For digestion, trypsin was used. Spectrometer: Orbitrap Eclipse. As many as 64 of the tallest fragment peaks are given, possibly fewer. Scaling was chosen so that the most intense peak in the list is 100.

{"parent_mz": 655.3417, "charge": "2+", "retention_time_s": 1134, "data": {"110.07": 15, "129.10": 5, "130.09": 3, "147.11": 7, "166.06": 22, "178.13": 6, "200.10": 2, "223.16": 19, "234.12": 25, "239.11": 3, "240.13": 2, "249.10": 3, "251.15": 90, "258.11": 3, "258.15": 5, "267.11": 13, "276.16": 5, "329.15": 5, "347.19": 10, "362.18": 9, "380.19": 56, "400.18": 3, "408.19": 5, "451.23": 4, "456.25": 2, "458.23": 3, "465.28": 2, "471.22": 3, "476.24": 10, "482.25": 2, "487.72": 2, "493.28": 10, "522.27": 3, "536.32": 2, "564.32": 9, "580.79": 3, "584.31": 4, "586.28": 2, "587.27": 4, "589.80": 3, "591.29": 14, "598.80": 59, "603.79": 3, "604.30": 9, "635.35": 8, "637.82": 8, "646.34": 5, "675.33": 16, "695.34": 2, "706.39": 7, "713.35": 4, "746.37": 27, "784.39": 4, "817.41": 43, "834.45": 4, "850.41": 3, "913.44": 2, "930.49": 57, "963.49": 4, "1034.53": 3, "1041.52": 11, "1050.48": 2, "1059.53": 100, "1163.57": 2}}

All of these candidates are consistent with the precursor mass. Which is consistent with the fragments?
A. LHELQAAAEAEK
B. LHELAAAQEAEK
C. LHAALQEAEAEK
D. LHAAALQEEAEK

B fits best.

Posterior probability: 0.99
What each peak is: Imm-H 110.07; y1-H2O 129.10; y1-NH3 130.09; y1 147.11; AQ internal 200.10; a2 223.16; HE-CO internal 239.11; HE-H2O internal 249.10; b2 251.15; QE internal 258.11; y2-H2O 258.15; HE internal 267.11; y2 276.16; AQE internal 329.15; y3 347.19; b3-H2O 362.18; b3 380.19; AAQE internal 400.18; HELA internal 451.23; y4-H2O 458.23; a4 465.28; y4 476.24; b9 2+ 482.25; b4 493.28; a5 536.32; b5 564.32; y5-H2O 586.28; y5-NH3 587.27; y11-H2O 2+ 589.80; y11 2+ 598.80; y5 604.30; b6 635.35; precursor-H2O 2+ 646.34; y6 675.33; b7 706.39; y7 746.37; y8 817.41; b8 834.45; y9 930.49; b9 963.49; b10 1034.53; y10-H2O 1041.52; y10 1059.53; b11 1163.57